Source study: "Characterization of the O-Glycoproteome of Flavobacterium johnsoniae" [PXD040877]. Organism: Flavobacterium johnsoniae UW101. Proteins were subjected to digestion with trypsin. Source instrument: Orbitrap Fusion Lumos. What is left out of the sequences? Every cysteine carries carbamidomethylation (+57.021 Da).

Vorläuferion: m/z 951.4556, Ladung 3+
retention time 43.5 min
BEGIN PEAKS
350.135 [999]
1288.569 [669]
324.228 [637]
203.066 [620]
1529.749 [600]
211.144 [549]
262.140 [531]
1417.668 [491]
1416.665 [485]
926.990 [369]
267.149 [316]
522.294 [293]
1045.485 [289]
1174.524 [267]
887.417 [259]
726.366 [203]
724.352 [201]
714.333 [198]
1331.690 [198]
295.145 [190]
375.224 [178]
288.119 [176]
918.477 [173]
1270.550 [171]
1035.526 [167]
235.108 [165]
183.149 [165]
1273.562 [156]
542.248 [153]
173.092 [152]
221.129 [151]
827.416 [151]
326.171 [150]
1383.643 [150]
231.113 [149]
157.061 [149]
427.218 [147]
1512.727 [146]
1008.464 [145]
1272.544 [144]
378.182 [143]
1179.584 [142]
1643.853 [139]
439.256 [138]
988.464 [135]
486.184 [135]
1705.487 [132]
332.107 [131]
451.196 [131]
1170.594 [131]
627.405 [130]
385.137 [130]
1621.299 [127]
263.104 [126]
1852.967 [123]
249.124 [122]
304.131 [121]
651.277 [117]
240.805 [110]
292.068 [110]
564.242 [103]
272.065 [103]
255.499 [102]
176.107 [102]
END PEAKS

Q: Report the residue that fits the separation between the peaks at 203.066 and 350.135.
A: Gap of 147.069 observed, consistent with residue mass 147.068 for phenylalanine (F).

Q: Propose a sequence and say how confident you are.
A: SDFFTADTDPLIIKNEGTYSDFIDK
Match confidence: 0.99

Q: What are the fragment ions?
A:
* 350.135 = b3
* 1288.569 = y11
* 324.228 = int. PLI
* 203.066 = b2
* 1529.749 = y13
* 211.144 = int. PL
* 262.140 = y2
* 1417.668 = y12 13C
* 1416.665 = y12
* 926.990 = y16^2+
* 267.149 = int. FF-CO
* 522.294 = y4
* 1045.485 = y9
* 1174.524 = y10
* 887.417 = y7
* 724.352 = y6
* 295.145 = int. FF
* 375.224 = y3
* 288.119 = int. TAD
* 918.477 = y16-NH3^2+
* 1270.550 = y11-H2O
* 235.108 = int. DF-CO
* 183.149 = int. PL-CO
* 173.092 = int. TA
* 221.129 = int. FT-CO
* 326.171 = int. DPL
* 231.113 = int. FT-H2O
* 427.218 = int. TDPL
* 1512.727 = y13-NH3
* 439.256 = int. DPLI
* 988.464 = y8
* 332.107 = int. DTD
* 263.104 = int. DF
* 1852.967 = y16
* 249.124 = int. FT
* 651.277 = b6-H2O